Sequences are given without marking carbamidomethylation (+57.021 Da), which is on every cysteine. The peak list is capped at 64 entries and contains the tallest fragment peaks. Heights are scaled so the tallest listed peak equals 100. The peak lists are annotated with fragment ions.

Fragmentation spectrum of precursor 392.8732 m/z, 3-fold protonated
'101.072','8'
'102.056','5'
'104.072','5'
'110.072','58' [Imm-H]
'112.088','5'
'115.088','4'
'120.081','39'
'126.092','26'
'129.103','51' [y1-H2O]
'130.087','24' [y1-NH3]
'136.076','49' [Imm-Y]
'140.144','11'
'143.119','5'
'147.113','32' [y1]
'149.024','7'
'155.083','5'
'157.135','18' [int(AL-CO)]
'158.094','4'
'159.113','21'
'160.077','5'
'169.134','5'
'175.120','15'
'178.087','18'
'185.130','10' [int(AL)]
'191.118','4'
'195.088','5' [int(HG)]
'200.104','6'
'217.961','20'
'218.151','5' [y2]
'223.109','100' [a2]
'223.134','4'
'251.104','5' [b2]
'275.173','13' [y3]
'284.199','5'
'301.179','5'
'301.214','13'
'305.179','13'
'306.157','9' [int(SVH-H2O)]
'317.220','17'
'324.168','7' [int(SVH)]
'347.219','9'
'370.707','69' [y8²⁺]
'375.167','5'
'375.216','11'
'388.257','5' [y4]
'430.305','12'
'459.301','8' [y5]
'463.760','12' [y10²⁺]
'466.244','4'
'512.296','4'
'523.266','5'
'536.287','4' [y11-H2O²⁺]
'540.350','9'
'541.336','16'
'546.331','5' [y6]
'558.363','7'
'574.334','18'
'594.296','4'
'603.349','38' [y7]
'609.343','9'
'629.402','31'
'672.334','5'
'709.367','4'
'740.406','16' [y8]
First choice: SYSVHGSALGAK, probability 99%
PTMs: none | Chemical formula: C51H81N15O17 | Calculated mass: 1175.5935 Da | Precursor neutral mass: 1175.598 Da | Residues whose order the peaks leave open: S1-Y2, S3-V4

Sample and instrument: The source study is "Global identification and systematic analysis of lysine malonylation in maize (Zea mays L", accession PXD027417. The sample was taken from Zea mays. The protease here was trypsin. The instrument was Q Exactive Plus, and the fragmentation method was HCD.